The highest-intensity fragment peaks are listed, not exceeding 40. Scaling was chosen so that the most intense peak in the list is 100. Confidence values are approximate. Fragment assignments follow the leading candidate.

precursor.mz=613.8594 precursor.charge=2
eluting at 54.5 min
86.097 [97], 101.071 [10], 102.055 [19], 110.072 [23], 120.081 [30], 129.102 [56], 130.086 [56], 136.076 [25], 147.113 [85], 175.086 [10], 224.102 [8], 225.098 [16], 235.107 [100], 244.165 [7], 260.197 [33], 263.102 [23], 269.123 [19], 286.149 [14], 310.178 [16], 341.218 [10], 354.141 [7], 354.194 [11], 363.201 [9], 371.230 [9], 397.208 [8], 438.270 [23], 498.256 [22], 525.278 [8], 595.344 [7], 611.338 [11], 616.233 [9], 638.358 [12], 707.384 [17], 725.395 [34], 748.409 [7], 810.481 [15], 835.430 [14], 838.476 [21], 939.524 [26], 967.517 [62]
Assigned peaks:
- y1, 147.113
- y2, 260.197
- b2, 286.149
- b5, 525.278
- b6, 638.358
- b7, 725.395
- b7++, 363.201
- b8, 838.476
- b9, 967.517
- y1-H2O, 129.102
- y1-NH3, 130.086
- y3-H2O, 371.230
- b2-NH3, 269.123
- b7-H2O, 707.384
- b7-H2O++, 354.194
- a1, 102.055
- a8, 810.481
- a9, 939.524
- imm(L/I), 86.097
Leading candidate: ERPAAISIEIK
Posterior probability: 0.99
Other contenders: nothing close
Mods: none
Chemical formula: C54H95N15O17
Precursor error: +1.0 ppm
Bonds covered: 7 of 10
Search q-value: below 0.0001
Protein: Serine/threonine-protein kinase 38 (STK38, Q15208)
Location: 392-402

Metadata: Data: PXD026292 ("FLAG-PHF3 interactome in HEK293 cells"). organism=Homo sapiens. For digestion, trypsin was used. Precursors were fragmented using HCD; instrument: Q Exactive.